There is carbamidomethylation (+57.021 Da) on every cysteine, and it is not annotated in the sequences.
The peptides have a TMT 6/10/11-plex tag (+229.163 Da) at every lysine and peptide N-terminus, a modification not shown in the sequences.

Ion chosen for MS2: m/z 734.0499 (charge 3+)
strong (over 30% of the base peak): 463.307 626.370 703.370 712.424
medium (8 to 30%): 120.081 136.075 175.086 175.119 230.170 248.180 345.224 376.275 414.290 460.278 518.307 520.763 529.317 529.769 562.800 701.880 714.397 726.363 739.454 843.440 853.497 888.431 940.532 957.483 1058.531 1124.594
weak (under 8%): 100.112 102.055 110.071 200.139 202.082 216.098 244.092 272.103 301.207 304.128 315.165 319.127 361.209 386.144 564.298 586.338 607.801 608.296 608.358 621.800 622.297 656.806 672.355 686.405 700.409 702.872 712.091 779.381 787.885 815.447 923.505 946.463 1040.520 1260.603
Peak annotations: y1 +K = 376.275 | y2 +S = 463.307 | y3 +Y = 626.370 | y4 +I = 739.454 | y5 +N = 853.497 | y6 +S = 940.532 | b1 +A = 301.207 | b2 +I = 414.290 | b3 +D = 529.317 | b4 +G = 586.338 | b5 +Q = 714.397 | b6 +E = 843.440 | b7 +N = 957.483 | b8 +T = 1058.531 | b9 +W[Oxidation] = 1260.603 | y3-H2O = 608.358 | y6-NH3 = 923.505 | y7-H2O = 1124.594 | y7-H2O(2+) = 562.800 | b8-H2O = 1040.520 | a5 = 686.405 | a6 = 815.447 | int(SN) = 202.082 | int(NT) = 216.098 | int(EN) = 244.092 | int(TW[Oxidation]) = 304.128 | int(SNI) = 315.165 | imm(E) = 102.055 | imm(Y) = 136.075 | cleaved tag = 230.170
Top hit: AIDGQENTW[Oxidation]SNIYSK
Confidence: 90%
Alternative assignments: -
Mods: oxidation on W9 | Molecular formula: C91[13C]8H152N22[15N]2O32 | Theoretical neutral mass: 2199.1214 Da | Share of listed intensity explained: 53% | Source protein: C4-dicarboxylate ABC transporter (DQK91_02275, A0A6P1ZQB6) | Residues: 204-218 | Protein's organism: Oceanidesulfovibrio marinus | Measured neutral mass: 2199.128 Da

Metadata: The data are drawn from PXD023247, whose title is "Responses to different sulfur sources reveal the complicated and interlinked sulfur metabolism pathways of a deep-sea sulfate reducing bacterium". Sample: Oceanidesulfovibrio marinus. Sample details: run type: fraction series; strain: CS1; material: cells. The peptides result from digestion with trypsin. Tandem mass spectra were obtained on Q Exactive Plus by means of HCD fragmentation.